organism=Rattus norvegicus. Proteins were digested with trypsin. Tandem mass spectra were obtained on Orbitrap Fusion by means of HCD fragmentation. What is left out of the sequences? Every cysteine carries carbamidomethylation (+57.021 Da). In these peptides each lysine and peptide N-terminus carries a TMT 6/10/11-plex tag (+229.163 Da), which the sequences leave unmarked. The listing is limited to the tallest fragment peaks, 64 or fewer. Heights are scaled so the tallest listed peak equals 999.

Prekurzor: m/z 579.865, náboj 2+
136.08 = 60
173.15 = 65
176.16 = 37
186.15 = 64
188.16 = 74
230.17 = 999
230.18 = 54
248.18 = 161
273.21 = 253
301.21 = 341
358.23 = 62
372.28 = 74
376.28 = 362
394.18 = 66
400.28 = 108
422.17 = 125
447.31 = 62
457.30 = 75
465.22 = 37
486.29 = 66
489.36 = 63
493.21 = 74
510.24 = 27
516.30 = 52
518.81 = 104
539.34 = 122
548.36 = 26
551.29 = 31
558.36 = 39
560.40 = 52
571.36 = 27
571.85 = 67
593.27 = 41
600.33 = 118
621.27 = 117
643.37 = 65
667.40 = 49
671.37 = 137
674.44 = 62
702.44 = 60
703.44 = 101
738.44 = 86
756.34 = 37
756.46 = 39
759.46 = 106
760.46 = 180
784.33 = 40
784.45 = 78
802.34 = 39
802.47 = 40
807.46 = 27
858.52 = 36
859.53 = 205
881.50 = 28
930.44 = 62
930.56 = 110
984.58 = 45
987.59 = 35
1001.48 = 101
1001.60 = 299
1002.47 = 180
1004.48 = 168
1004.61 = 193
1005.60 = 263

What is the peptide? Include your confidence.
AVGPGTAK [99%]

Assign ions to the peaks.
230.17  tag ion
273.21  a1
301.21  b1
372.28  a2
376.28  y1
400.28  b2
447.31  y2
457.30  b3
548.36  y3
702.44  y5
759.46  y6
858.52  y7

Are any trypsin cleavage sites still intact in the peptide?
No site was missed.